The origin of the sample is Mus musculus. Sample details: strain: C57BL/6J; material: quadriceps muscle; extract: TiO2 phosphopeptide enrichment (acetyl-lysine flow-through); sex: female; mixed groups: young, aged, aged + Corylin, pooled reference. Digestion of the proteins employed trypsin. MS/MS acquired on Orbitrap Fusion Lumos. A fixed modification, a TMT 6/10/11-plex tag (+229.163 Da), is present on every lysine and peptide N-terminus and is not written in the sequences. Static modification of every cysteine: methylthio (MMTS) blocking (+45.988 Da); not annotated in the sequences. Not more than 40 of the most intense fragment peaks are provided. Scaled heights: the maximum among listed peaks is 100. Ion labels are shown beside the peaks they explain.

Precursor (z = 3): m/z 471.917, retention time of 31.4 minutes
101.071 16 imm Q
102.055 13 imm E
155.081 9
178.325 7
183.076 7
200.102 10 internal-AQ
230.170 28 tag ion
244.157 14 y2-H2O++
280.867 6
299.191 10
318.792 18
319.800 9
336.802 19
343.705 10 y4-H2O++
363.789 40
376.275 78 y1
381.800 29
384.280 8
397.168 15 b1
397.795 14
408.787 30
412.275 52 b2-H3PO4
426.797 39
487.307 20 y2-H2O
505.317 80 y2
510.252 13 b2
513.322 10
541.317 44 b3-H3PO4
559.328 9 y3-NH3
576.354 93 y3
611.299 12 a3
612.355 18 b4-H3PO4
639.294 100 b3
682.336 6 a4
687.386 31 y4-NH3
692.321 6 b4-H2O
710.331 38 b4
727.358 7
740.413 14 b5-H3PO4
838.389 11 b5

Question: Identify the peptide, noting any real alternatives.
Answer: {"S(ph)LEAQAEK": "99%"}

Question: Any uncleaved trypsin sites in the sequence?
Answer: None were missed.

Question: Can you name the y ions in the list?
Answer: y1, y2 and y3.

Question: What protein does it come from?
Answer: Tropomyosin alpha-3 chain (Tpm3, P21107), residues 207 to 214; the same sequence is also encoded elsewhere (other genes: 1).